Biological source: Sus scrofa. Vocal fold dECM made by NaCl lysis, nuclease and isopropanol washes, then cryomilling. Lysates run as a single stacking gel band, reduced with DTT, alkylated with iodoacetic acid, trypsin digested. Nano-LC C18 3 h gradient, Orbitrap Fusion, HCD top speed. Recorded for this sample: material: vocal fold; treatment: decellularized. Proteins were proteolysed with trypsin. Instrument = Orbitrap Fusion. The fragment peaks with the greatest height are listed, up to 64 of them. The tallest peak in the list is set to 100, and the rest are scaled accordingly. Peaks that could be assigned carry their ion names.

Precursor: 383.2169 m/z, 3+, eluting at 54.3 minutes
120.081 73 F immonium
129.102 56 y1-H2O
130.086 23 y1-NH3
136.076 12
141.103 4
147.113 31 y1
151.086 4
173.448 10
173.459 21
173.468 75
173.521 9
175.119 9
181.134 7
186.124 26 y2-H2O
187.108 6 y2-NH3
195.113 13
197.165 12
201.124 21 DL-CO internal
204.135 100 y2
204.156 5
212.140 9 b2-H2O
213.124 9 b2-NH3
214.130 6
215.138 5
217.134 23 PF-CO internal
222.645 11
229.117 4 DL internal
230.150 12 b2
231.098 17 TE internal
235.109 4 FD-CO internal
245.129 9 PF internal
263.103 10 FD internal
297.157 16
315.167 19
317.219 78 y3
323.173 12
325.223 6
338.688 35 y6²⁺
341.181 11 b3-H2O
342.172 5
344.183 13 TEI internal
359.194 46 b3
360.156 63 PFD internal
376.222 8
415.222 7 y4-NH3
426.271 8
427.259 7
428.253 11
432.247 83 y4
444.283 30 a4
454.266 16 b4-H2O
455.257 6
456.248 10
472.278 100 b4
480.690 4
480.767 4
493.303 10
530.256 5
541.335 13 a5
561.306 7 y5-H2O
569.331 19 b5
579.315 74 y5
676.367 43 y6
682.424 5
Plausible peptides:
#1 KTEIPFDLGK (99%)
Formula: C53H86N12O16
Calculated monoisotopic mass: 1146.6285 Da
Explained intensity: 76%
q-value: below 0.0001
Neutral mass: 1146.629 Da